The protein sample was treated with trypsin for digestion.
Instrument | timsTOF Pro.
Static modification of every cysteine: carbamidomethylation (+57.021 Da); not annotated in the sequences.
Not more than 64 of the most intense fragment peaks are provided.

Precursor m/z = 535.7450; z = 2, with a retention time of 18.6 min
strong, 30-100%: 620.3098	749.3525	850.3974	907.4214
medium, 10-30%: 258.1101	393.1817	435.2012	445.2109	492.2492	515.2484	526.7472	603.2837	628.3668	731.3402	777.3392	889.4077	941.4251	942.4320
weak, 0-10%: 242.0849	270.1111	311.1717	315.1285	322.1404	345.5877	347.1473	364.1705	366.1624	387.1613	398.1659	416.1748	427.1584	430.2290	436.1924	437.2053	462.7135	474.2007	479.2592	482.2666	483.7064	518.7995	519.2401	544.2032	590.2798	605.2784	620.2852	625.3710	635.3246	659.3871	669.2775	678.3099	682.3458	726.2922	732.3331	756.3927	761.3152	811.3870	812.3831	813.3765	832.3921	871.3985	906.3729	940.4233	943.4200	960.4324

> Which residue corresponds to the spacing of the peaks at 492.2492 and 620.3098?
It works out to 128.0606, which fits glutamine (Q) (residue mass 128.0586).

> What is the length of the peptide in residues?
Length: 9 residues.

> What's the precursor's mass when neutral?
(m/z − 1.00728) × 2 = 1069.475 Da.

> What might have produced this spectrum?
YGTEQVMDK
Reliability: high, 99%

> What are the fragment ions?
[(258.1101, "EQ internal"), (322.1404, "b3"), (393.1817, "y3"), (445.2109, "y8-H2O^2"), (474.2007, "QVMD internal"), (492.2492, "y4"), (603.2837, "y5-NH3"), (620.3098, "y5"), (678.3099, "b6"), (731.3402, "y6-H2O"), (749.3525, "y6"), (832.3921, "y7-H2O"), (850.3974, "y7"), (889.4077, "y8-H2O"), (906.3729, "b8-H2O"), (907.4214, "y8")]

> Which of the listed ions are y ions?
y3, y4, y5, y6, y7 and y8.

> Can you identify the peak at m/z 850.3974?
The ion observed at m/z 850.3974 is y7. It represents the last 7 residues (TEQVMDK), charge 1+.

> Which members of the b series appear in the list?
b3 and b6.

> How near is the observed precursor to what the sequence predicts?
The deviation from the calculated m/z of 535.7448 is +0.4 ppm.